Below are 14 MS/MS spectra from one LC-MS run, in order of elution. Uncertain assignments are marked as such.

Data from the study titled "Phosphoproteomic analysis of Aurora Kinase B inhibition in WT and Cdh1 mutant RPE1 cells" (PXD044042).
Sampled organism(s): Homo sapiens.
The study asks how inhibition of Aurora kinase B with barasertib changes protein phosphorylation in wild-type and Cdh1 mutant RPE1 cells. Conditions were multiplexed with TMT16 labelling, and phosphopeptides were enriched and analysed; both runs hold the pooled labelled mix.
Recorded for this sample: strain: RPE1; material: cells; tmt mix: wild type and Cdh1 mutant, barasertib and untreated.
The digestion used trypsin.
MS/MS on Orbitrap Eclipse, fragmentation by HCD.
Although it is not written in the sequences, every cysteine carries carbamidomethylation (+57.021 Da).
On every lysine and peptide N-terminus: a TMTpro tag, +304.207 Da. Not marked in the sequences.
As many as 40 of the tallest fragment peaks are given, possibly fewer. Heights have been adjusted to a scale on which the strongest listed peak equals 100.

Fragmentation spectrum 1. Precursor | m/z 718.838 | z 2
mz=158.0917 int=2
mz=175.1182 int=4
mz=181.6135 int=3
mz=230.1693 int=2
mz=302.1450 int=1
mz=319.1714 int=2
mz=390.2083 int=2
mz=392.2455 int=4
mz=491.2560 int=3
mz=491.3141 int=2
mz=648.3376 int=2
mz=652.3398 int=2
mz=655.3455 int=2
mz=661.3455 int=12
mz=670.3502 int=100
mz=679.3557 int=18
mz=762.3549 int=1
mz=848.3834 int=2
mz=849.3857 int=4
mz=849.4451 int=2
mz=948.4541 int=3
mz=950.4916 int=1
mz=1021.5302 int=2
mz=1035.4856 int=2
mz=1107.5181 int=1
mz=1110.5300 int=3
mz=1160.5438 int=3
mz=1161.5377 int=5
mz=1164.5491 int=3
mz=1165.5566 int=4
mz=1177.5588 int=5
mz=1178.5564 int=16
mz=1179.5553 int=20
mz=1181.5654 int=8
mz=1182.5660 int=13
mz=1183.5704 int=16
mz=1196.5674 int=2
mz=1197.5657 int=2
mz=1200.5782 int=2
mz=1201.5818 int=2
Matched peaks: y_1 175.1182, y_3 319.1714, y_4 390.2083, y_5 491.2560, b_1 392.2455, b_2 491.3141, y_1-NH3 158.0917, y_3-NH3 302.1450, y_10-H3PO4 848.3834
First choice: SVS[+79.9663]GSGSTAGSR
Probability correct: 40%
Alternative assignments: SVSGS[+79.9663]GSTAGSR (30%); SVSGSGS[+79.9663]TAGSR (20%)
Species: Homo sapiens

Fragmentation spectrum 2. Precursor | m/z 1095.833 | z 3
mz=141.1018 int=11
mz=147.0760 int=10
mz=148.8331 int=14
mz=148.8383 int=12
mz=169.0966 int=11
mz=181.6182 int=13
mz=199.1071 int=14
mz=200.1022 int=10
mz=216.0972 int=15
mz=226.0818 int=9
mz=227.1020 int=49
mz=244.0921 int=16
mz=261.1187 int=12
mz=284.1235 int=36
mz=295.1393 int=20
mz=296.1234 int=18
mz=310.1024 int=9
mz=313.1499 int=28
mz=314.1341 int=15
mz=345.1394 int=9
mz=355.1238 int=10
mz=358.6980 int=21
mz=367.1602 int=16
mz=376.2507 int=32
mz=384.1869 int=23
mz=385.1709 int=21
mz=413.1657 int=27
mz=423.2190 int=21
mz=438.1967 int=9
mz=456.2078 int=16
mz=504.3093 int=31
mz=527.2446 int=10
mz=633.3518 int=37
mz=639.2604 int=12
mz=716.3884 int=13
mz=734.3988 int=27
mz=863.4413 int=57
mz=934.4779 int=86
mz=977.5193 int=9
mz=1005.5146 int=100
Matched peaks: y_1 147.0760, y_2 261.1187, b_1 376.2507, b_2 504.3093, b_3 633.3518, b_4 734.3988, b_5 863.4413, b_6 934.4779, b_7 1005.5146, y_2-NH3 244.0921, b_4-H2O 716.3884, a_7 977.5193, internal AP-CO 141.1018, internal AP 169.0966, internal EP-CO 199.1071, internal QA 200.1022, internal SQ 216.0972, internal EP 227.1020, internal PAD 284.1235, internal PSQ-H2O 295.1393, internal PES-H2O 296.1234, internal PSQ 313.1499, internal PES 314.1341, internal SQE 345.1394, internal APSQ 384.1869, internal PESA 385.1709, internal PADE 413.1657, internal PESAA 456.2078, internal PESAAA 527.2446, internal PADEPE 639.2604
First choice: AQETEAAPSQAPADEPEPESAAAQSQENQ
Probability correct: 90%
Theoretical neutral mass: 3284.4878 Da
Species: Homo sapiens

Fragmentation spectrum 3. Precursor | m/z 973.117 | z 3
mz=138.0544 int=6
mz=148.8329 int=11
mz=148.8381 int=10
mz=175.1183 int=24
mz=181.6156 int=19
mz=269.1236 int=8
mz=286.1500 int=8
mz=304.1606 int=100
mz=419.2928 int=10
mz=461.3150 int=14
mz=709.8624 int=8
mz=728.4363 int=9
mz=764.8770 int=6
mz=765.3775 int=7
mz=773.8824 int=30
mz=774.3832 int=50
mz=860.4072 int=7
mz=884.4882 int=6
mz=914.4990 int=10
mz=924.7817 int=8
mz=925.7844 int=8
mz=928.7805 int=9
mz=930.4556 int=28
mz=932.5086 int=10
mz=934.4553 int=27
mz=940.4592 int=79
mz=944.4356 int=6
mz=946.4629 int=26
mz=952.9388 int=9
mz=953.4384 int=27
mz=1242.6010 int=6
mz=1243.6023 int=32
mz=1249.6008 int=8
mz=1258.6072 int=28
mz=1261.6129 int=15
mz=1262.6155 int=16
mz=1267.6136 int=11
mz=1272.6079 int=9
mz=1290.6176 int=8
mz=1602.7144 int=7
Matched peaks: y_1 175.1183, y_2 304.1606, y_12 1261.6129, y_14 2+ 773.8824, y_18 2+ 952.9388, b_1 461.3150, y_2-H2O 286.1500, y_12-H2O 1243.6023, y_14-H2O 2+ 764.8770, b_4-H3PO4 728.4363, b_6-H3PO4 914.4990, b_10-H3PO4 1272.6079, y_14-H2O 2+ isotope 765.3775, y_14 2+ isotope 774.3832, y_18 2+ isotope 953.4384, y_12 isotope 1262.6155
First choice: RPS[+79.9663]TADGEGDERPFTQAGLGADER selected as M+1
Probability correct: 50%
Alternative assignments: RPST[+79.9663]ADGEGDERPFTQAGLGADER selected as M+1 (35%)
Species: Homo sapiens

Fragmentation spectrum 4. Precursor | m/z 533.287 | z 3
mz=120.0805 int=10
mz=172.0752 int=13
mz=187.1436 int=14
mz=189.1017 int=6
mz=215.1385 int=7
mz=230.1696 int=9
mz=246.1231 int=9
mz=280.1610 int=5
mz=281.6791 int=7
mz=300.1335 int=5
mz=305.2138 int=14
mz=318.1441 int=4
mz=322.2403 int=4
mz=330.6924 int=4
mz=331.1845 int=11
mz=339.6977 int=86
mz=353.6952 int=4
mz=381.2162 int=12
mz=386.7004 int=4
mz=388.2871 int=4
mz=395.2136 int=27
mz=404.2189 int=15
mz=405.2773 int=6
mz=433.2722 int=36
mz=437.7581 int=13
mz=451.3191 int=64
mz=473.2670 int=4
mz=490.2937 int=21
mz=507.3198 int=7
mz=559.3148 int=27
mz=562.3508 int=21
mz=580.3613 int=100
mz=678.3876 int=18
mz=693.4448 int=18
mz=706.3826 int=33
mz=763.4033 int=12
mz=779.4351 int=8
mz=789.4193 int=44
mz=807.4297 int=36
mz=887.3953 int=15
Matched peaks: y_1 451.3191, y_2 580.3613, y_3 693.4448, b_1 433.2722, b_2 490.2937, y_2-H2O 562.3508, y_2-H2O 2+ 281.6791, b_2-NH3 473.2670, b_3-H3PO4 559.3148, b_4-H3PO4 706.3826, b_5-H3PO4 807.4297, b_5-H2O 887.3953, a_1 405.2773, internal TI-CO 187.1436, internal TI 215.1385, imm F 120.0805, tag ion 305.2138
First choice: QGS[+79.9663]FTIEK
Probability correct: 99%
Theoretical neutral mass: 1596.8410 Da
Species: Homo sapiens

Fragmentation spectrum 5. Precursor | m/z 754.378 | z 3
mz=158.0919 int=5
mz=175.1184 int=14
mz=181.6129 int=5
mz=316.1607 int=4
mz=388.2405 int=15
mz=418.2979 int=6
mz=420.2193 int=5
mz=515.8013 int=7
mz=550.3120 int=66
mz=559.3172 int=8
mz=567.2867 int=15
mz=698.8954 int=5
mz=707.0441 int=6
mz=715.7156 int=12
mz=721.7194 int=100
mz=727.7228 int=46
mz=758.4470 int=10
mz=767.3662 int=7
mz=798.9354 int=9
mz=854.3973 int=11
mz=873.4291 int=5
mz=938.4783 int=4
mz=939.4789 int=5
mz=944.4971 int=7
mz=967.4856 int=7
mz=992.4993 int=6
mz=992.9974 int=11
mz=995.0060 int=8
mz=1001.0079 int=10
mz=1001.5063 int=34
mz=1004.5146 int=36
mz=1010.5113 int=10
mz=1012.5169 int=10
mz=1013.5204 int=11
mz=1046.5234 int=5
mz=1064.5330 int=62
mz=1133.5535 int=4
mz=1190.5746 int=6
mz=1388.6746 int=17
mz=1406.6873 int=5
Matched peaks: y_1 175.1184, y_4 420.2193, y_5 567.2867, y_7 767.3662, y_8 854.3973, y_9 967.4856, y_10 1064.5330, b_1 418.2979, b_5 2+ 388.2405, b_8 2+ 515.8013, y_1-NH3 158.0919, y_3-NH3 316.1607, y_10-H2O 1046.5234, y_11-H3PO4 1133.5535, y_12-H3PO4 1190.5746, y_14-H3PO4 1388.6746, y_18-H3PO4 2+ 873.4291, b_5-NH3 758.4470, b_9-H3PO4 2+ 550.3120, b_12-H3PO4 2+ 698.8954, b_14-H3PO4 2+ 798.9354, b_17-H3PO4 2+ 944.4971, precursor-H3PO4 3+ 721.7194
First choice: LGSGRPTGS[+79.9663]PLSAEFSGTR
Probability correct: 99%
Theoretical neutral mass: 2260.1174 Da
Species: Homo sapiens

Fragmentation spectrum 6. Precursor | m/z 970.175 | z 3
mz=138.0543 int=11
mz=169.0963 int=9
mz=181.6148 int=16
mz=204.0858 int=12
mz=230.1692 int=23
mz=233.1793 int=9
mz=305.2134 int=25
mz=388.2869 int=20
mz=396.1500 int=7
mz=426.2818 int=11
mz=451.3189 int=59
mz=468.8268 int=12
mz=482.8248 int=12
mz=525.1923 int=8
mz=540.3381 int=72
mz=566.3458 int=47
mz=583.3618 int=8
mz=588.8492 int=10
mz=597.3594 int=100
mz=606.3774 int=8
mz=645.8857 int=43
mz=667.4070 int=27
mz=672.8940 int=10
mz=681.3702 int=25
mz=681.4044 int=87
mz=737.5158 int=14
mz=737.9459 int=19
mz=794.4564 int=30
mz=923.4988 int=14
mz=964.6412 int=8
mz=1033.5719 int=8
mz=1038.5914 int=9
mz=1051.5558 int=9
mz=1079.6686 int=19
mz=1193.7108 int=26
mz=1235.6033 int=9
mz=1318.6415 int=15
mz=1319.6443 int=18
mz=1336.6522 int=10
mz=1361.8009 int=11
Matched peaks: y_1 451.3189, y_2 566.3458, y_3 681.3702, y_4 794.4564, y_5 923.4988, y_6 1051.5558, b_1 737.5158, b_3 2+ 426.2818, b_4 964.6412, b_4 2+ 482.8248, b_5 1079.6686, b_5 2+ 540.3381, b_6 1193.7108, b_6 2+ 597.3594, b_7 2+ 645.8857, b_8 1361.8009, b_8 2+ 681.4044, b_9 2+ 737.9459, y_8-H3PO4 1235.6033, y_9-H3PO4 1336.6522, b_6-NH3 2+ 588.8492, b_8-NH3 2+ 672.8940, internal PA 169.0963, tag ion 305.2134
First choice: KGGIDNPAITS[+79.9663]DQELDDK
Probability correct: 90%
Alternative assignments: KGGIDNPAIT[+79.9663]SDQELDDK (10%)
Theoretical neutral mass: 2907.5048 Da
Species: Homo sapiens

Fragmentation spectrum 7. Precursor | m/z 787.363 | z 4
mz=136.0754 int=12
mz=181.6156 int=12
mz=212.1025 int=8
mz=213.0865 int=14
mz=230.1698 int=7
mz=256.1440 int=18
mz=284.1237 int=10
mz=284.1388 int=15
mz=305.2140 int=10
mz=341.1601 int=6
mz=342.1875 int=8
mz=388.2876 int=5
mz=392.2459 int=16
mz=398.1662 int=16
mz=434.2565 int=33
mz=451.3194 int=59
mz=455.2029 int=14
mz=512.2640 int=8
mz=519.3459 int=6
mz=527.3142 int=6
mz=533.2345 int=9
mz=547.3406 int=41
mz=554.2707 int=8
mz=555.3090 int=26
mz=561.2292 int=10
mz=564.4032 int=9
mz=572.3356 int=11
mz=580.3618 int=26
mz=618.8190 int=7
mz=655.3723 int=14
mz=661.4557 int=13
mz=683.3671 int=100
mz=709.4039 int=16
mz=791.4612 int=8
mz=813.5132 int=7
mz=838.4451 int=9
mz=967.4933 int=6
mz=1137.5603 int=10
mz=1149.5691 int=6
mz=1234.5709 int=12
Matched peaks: y_1 451.3194, y_2 580.3618, y_3 709.4039, y_4 838.4451, y_5 967.4933, b_1 392.2459, b_2 555.3090, b_3 683.3671, b_7 1137.5603, a_2 527.3142, a_3 655.3723, internal PD 213.0865, internal PW-CO 256.1440, internal PDA 284.1237, internal PW 284.1388, internal PWG 341.1601, internal PDAN 398.1662, internal PWGN 455.2029, internal PWGNV 554.2707, internal PDANY 561.2292, imm Y 136.0754, tag ion 305.2140
First choice: SYQPWGNVPDANYTS[+79.9663]DEEEEK
Probability correct: 35%
Alternative assignments: SYQPWGNVPDANY[+79.9663]TSDEEEEK (25%); SYQPWGNVPDANYT[+79.9663]SDEEEEK (25%)
Species: Homo sapiens

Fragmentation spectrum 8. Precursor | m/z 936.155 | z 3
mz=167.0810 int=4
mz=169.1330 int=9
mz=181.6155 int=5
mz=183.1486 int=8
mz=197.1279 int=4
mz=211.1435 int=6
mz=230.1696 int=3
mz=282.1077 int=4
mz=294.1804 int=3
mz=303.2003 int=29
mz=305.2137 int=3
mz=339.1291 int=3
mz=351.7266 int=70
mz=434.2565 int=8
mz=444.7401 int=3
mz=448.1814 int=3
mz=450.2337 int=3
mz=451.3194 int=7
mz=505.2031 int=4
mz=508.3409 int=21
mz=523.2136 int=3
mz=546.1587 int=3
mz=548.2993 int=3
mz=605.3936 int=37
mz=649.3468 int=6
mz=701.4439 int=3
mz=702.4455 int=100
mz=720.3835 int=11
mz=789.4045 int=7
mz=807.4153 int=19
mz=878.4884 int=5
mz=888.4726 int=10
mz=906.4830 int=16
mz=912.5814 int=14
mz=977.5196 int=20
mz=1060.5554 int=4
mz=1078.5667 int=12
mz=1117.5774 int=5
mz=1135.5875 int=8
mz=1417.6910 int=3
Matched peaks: y_1 451.3194, y_2 508.3409, y_3 605.3936, y_3 2+ 303.2003, y_4 702.4455, y_4 2+ 351.7266, y_6 912.5814, b_1 434.2565, b_3 548.2993, b_4 649.3468, b_5 720.3835, b_6 807.4153, b_7 906.4830, b_8 977.5196, b_9 1078.5667, b_10 1135.5875, b_6-H2O 789.4045, b_7-H2O 888.4726, b_9-H2O 1060.5554, b_10-H2O 1117.5774, a_7 878.4884, internal PV-CO 169.1330, internal PL-CO 183.1486, internal PV 197.1279, internal PL 211.1435, internal PVP 294.1804, tag ion 305.2137
First choice: EGGTASVATGPDSPS[+79.9663]PVPLPPGK
Probability correct: 50%
Alternative assignments: EGGTASVATGPDS[+79.9663]PSPVPLPPGK (50%)
Species: Homo sapiens

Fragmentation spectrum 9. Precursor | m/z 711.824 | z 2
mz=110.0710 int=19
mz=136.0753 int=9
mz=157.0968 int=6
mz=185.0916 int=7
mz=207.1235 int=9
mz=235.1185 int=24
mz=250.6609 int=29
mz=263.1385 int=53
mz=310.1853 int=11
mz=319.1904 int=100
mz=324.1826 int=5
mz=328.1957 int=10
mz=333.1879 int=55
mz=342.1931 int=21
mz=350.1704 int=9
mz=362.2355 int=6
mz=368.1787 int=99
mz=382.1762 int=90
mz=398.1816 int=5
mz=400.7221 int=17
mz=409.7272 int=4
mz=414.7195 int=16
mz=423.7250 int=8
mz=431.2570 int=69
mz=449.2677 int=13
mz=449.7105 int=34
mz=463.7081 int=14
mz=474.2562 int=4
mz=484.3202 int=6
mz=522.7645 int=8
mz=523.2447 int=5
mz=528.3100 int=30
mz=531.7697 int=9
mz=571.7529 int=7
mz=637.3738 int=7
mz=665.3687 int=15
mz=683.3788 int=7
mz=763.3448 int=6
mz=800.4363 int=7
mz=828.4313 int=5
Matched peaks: y_2 263.1385, y_3 350.1704, b_1 362.2355, b_4 763.3448, b_4 2+ 382.1762, b_5 2+ 463.7081, b_2-H3PO4 431.2570, b_3-H3PO4 528.3100, b_4-H3PO4 665.3687, b_4-H3PO4 2+ 333.1879, b_5-H3PO4 828.4313, b_5-H3PO4 2+ 414.7195, b_7-H3PO4 2+ 531.7697, b_7-H2O 2+ 571.7529, internal SP-CO 157.0968, internal SP 185.0916, internal PH-CO 207.1235, internal PH 235.1185, internal PHY 398.1816, imm H 110.0710, imm Y 136.0753
First choice: GS[+79.9663]PHYFSPF
Probability correct: 99%
Theoretical neutral mass: 1421.6342 Da
Species: Homo sapiens

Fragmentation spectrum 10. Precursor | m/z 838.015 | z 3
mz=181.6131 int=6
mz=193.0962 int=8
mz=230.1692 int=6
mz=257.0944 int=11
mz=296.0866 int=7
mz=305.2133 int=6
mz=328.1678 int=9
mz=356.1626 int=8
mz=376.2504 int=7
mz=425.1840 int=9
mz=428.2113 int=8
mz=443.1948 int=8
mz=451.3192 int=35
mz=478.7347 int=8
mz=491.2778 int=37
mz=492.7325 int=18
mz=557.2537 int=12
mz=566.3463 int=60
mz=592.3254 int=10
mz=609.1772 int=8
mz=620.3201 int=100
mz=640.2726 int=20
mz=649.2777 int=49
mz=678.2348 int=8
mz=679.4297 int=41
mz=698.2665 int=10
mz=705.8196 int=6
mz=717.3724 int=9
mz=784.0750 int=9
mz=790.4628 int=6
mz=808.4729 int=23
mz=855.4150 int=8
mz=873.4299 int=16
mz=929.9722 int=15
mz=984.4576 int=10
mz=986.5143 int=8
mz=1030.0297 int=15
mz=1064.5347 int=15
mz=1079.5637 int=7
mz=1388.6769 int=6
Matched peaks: y_1 451.3192, y_2 566.3463, y_3 679.4297, y_4 808.4729, b_1 376.2504, b_2 491.2778, b_3 620.3201, b_4 717.3724, y_4-H2O 790.4628, a_3 592.3254, tag ion 305.2133
First choice: ADEPS[+79.9663]S[+79.9663]EES[+79.9663]DLEIDK
Probability correct: 55%

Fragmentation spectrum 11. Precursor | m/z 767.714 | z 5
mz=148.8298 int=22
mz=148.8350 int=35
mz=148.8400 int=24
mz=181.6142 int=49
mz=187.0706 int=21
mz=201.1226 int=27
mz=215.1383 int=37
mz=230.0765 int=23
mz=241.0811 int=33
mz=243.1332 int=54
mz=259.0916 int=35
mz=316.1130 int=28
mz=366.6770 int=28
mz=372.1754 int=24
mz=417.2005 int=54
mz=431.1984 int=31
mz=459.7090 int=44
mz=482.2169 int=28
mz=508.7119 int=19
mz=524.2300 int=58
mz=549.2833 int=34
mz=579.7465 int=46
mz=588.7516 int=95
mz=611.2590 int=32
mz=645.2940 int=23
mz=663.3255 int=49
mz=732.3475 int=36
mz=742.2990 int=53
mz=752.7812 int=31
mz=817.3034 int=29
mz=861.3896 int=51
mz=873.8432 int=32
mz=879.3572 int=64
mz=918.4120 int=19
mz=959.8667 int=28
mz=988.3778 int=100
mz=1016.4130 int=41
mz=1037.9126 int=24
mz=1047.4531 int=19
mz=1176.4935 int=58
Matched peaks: y_3 482.2169, y_4 611.2590, y_5 742.2990, y_6 879.3572, y_7 1016.4130, y_7 2+ 508.7119, y_11 2+ 752.7812, y_12 2+ 817.3034, y_13 2+ 873.8432, y_15 2+ 959.8667, y_16 2+ 988.3778, y_17 2+ 1037.9126, b_2 549.2833, b_3 663.3255, b_4-H3PO4 732.3475, b_5-H3PO4 861.3896, b_6-H3PO4 918.4120, b_7-H3PO4 1047.4531, b_8-H3PO4 1176.4935, internal EG 187.0706, internal EI-CO 215.1383, internal DN 230.0765, internal EE-H2O 241.0811, internal EI 243.1332, internal EE 259.0916, internal EGE 316.1130, internal EEI 372.1754
First choice: EDNS[+79.9663]EGEEILEEVGGDLEEEDDHHMEFCR selected as M+2
Probability correct: 99%
Theoretical neutral mass: 3831.5362 Da
Species: Homo sapiens

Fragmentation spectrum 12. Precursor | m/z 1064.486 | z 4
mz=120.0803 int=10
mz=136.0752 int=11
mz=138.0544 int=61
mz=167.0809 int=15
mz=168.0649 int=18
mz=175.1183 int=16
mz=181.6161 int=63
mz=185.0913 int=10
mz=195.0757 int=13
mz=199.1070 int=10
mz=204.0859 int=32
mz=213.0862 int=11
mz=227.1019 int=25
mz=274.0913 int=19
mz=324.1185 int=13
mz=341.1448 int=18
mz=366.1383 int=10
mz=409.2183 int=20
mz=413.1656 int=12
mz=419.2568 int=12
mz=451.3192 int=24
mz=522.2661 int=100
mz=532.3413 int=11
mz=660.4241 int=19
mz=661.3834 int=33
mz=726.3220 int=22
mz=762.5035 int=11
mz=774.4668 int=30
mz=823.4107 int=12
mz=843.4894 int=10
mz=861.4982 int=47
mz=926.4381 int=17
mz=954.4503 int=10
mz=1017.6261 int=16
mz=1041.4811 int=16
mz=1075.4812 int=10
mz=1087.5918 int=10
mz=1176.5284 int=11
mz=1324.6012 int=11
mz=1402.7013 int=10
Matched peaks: y_1 175.1183, y_4 522.2661, y_8 1075.4812, y_9 1176.5284, b_1 419.2568, b_2 532.3413, b_3 661.3834, b_4 774.4668, b_5 861.4982, b_7 1087.5918, b_10 1402.7013, b_5-H2O 843.4894, internal QPD 341.1448, internal PEGE 413.1656, imm F 120.0803, imm Y 136.0752
First choice: NLELSPEGEEQESLLQPDQPS[+79.9663]PEFTFQYDPSYR selected as M+1
Probability correct: 35%
Alternative assignments: NLELSPEGEEQES[+79.9663]LLQ[+0.9840]PDQPSPEFTFQYDPSYR (15%); NLELSPEGEEQ[+0.9840]ES[+79.9663]LLQPDQPSPEFTFQYDPSYR (15%); NLELSPEGEEQES[+79.9663]LLQPDQ[+0.9840]PSPEFTFQYDPSYR (15%)

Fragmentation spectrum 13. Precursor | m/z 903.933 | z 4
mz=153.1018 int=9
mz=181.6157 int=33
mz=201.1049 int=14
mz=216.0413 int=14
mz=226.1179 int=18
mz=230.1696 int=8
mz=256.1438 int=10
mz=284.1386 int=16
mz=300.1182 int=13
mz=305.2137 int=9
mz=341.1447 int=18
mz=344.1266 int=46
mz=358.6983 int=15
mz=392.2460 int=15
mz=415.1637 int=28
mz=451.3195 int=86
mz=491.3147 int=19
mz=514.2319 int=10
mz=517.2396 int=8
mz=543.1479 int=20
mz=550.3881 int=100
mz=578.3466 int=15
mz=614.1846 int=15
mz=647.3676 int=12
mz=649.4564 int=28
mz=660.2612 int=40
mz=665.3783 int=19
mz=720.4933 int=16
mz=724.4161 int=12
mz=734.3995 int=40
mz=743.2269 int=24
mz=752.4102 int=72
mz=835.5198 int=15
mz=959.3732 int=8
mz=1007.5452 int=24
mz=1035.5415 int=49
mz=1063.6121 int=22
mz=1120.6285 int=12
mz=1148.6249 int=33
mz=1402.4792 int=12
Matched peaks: y_1 451.3195, y_2 550.3881, y_3 649.4564, y_4 720.4933, y_5 835.5198, y_7 1063.6121, b_1 392.2460, b_2 491.3147, b_3 578.3466, b_4 665.3783, b_5 752.4102, b_7 1035.5415, b_8 1148.6249, b_4-H2O 647.3676, b_5-H2O 734.3995, a_5 724.4161, a_7 1007.5452, a_8 1120.6285, internal PQ 226.1179, internal PW-CO 256.1438, internal PW 284.1386, internal PQD 341.1447, internal PMD 344.1266, internal PMDA 415.1637, internal PMDAV 514.2319, internal PS[+79.9663]DY 543.1479, internal PS[+79.9663]DYA 614.1846, internal PQDGFD 660.2612, internal PS[+79.9663]DYAE 743.2269, tag ion 305.2137
First choice: SVSSSPWLPQDGFDPS[+79.9663]DYAEPMDAVVK
Probability correct: 85%
Alternative assignments: SVSSSPWLPQDGFDPSDY[+79.9663]AEPMDAVVK (10%)
Theoretical neutral mass: 3611.7028 Da
Species: Homo sapiens

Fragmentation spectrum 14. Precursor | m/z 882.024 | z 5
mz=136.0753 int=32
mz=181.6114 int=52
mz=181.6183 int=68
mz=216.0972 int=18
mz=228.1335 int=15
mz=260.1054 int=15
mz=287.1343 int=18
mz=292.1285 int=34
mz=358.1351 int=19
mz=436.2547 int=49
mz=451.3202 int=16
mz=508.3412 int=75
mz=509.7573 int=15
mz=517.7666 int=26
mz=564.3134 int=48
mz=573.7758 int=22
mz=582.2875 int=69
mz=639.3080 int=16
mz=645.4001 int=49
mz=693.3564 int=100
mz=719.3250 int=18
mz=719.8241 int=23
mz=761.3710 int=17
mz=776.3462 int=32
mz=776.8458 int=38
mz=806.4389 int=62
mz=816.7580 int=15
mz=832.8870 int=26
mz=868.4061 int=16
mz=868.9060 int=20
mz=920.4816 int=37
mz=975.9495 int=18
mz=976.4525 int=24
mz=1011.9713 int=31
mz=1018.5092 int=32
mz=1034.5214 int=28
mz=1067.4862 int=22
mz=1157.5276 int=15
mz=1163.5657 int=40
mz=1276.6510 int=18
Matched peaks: y_1 451.3202, y_2 508.3412, y_3 645.4001, y_6 1018.5092, y_6 2+ 509.7573, y_8 2+ 639.3080, y_9 2+ 719.3250, y_10 2+ 776.3462, y_11 2+ 832.8870, y_12 2+ 868.4061, y_14 2+ 976.4525, y_15 2+ 1011.9713, y_17 2+ 1157.5276, b_1 436.2547, b_2 564.3134, b_3 693.3564, b_4 806.4389, b_5 920.4816, b_6 1034.5214, b_7 1163.5657, b_8 1276.6510, y_16-NH3 2+ 1067.4862, internal LN 228.1335, internal MQ 260.1054, internal QAS 287.1343, internal YQ 292.1285, internal NNE 358.1351, imm Y 136.0753, y_9 2+ isotope 719.8241, y_10 2+ isotope 776.8458, y_12 2+ isotope 868.9060
First choice: MQELNNEINMQQTVIYQASQ[+0.9840]ALNCCVDEEHGK selected as M+2
Probability correct: 40%
Alternative assignments: MQELNNEINMQQTVIYQ[+0.9840]ASQALNCCVDEEHGK selected as M+2 (25%); MQELNNEINMQQ[+0.9840]TVIYQASQALNCCVDEEHGK selected as M+2 (10%); MQELNNEINMQ[+0.9840]QTVIYQASQALNCCVDEEHGK selected as M+2 (5%)